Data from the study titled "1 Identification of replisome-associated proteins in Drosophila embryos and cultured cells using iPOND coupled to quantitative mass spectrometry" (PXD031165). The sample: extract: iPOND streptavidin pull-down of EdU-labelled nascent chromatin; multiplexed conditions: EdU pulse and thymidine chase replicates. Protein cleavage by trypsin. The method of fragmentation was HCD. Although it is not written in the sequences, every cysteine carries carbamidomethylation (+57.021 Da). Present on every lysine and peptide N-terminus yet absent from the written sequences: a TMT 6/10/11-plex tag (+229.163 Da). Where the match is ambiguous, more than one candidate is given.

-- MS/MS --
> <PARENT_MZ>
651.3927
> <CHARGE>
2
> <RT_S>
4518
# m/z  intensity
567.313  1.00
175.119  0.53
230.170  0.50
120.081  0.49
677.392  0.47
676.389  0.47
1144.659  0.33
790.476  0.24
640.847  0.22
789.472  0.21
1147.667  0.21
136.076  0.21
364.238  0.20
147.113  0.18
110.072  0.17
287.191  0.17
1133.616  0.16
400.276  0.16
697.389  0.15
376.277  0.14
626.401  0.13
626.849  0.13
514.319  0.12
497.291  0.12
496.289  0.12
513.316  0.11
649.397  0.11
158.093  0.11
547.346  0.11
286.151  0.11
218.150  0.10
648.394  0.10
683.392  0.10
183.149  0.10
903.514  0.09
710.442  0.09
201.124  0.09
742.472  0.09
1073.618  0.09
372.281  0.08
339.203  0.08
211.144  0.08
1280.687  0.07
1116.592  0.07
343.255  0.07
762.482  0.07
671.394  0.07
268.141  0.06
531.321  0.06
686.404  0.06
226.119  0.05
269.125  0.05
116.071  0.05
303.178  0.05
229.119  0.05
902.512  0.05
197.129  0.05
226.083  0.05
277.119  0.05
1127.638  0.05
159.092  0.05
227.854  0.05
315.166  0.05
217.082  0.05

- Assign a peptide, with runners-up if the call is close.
  GIFEIPLQR
Confidence: almost certain

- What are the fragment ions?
  175.119  y(1)+
230.170  cleaved tag
120.081  immonium F
676.389  b(4)+
789.472  b(5)+
287.191  b(1)+
400.276  b(2)+
626.401  y(5)+
496.289  y(4)-NH3+
513.316  y(4)+
158.093  y(1)-NH3+
547.346  b(3)+
286.151  y(2)-NH3+
648.394  a(4)+
372.281  a(2)+
339.203  int. PLQ
303.178  y(2)+
902.512  y(7)+

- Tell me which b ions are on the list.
  b1, b2, b3, b4 and b5.

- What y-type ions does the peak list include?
  y1, y2, y4, y5 and y7.

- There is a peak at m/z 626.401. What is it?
  Ion: y(5)+. m/z: 626.401. Corresponds to the last 5 residues (IPLQR), charge 1+.